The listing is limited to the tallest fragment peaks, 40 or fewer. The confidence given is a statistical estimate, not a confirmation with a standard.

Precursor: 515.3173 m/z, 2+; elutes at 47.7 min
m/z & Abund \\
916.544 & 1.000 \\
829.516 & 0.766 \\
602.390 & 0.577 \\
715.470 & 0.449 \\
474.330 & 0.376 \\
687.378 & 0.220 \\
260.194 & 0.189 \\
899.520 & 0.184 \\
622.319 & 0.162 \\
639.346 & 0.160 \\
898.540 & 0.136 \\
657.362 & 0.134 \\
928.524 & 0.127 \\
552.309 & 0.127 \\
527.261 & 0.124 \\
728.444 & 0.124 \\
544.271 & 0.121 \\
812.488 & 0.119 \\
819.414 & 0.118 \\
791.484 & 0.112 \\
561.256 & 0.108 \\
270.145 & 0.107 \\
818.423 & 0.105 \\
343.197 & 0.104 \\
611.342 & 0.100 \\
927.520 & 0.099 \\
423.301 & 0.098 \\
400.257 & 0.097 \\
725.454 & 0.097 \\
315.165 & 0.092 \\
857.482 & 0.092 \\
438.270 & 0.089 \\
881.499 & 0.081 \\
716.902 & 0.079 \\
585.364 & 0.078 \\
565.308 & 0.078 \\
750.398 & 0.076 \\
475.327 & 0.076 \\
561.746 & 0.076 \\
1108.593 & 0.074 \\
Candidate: LSNLQTLLK
ID confidence: 0.99
Modified residues: none; Molecular formula: C46H84N12O14; Theoretical neutral mass: 1028.6230 Da; Explained intensity: 61%; Backbone bonds with an ion: 7 of 8; Order taken from the database: L8-K9
Fragment matches: y8 = 916.54, y7 = 829.52, y5 = 602.39, y6 = 715.47, y4 = 474.33, y2 = 260.19, y8-NH3 = 899.52, b6-H2O = 639.35, y8-H2O = 898.54, b6 = 657.36, y7-NH3 = 812.49, int(LQT) = 343.20, b3 = 315.17, y5-NH3 = 585.36

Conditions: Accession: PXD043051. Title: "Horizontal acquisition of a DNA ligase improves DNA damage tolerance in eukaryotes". The sample comes from Adineta vaga. Recorded for this sample: material: whole animal soluble protein extract. Enzyme: trypsin. The peptides were measured on timsTOF Pro.